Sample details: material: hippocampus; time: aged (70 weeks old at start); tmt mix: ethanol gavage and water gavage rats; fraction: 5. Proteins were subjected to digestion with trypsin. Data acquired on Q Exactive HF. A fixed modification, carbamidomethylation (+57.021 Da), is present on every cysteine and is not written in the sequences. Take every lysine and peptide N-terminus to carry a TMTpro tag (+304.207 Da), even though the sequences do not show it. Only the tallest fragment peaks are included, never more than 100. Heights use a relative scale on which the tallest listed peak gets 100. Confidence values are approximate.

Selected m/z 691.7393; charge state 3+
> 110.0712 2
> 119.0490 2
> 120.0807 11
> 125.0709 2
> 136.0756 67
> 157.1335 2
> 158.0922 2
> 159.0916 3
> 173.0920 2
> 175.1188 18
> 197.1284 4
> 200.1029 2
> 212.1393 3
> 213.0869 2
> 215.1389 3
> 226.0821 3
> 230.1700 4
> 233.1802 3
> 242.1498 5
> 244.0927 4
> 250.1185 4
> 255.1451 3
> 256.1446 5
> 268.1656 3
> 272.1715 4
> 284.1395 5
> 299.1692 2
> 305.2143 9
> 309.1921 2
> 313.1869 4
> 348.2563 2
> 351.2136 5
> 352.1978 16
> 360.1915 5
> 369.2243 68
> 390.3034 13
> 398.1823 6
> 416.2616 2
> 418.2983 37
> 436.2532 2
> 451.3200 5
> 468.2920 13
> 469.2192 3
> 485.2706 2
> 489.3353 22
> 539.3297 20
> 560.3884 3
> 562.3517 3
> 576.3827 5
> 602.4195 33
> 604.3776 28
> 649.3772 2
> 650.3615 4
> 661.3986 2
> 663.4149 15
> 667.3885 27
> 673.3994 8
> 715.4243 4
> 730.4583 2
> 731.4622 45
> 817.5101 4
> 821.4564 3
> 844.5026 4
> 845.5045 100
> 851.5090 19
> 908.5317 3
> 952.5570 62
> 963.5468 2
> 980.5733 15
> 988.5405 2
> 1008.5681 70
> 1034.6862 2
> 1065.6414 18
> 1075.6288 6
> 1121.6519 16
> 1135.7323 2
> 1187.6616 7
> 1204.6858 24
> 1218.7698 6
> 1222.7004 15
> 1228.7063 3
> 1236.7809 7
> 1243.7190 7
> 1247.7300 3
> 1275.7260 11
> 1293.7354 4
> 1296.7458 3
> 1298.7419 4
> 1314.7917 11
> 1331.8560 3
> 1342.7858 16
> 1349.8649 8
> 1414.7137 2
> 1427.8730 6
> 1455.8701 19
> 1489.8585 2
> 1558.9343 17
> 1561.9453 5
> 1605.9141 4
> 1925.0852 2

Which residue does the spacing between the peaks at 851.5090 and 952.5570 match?
The separation is 101.0480, consistent with threonine (T) at residue mass 101.0477.

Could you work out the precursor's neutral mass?
That works out to 2072.196 Da: (m/z − 1.00728) × 3.

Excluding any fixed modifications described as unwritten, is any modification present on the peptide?
Nope.

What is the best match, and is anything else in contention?
1. LALENYITALQAVPPR (prob. 99%)

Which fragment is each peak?
Y immonium = 136.0756; y1-NH3 = 158.0922; internal TA = 173.0920; y1 = 175.1188; internal VP = 197.1284; internal QA = 200.1029; internal IT = 215.1389; internal EN-H2O = 226.0821; internal LQ = 242.1498; internal EN = 244.0927; y2-NH3 = 255.1451; internal AVP = 268.1656; y2 = 272.1715; internal QAV = 299.1692; whole tag = 305.2143; internal ALQ = 313.1869; y3-H2O = 351.2136; y3-NH3 = 352.1978; y3 = 369.2243; a1 = 390.3034; b1 = 418.2983; y4 = 468.2920; b2 = 489.3353; y5 = 539.3297; b3 = 602.4195; y6-NH3 = 650.3615; y6 = 667.3885; b4 = 731.4622; a5 = 817.5101; b5 = 845.5045; y8 = 851.5090; y9 = 952.5570; a6 = 980.5733; b6 = 1008.5681; y10 = 1065.6414; b7 = 1121.6519; b8-H2O = 1204.6858; b8 = 1222.7004; y11 = 1228.7063; b9-H2O = 1275.7260; b9 = 1293.7354; b12 = 1605.9141

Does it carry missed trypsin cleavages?
No site was missed.

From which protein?
Amyloid-beta precursor protein (App, P08592), residues 471 to 486.

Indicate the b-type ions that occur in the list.
b1, b2, b3, b4, b5, b6, b7, b8, b9 and b12.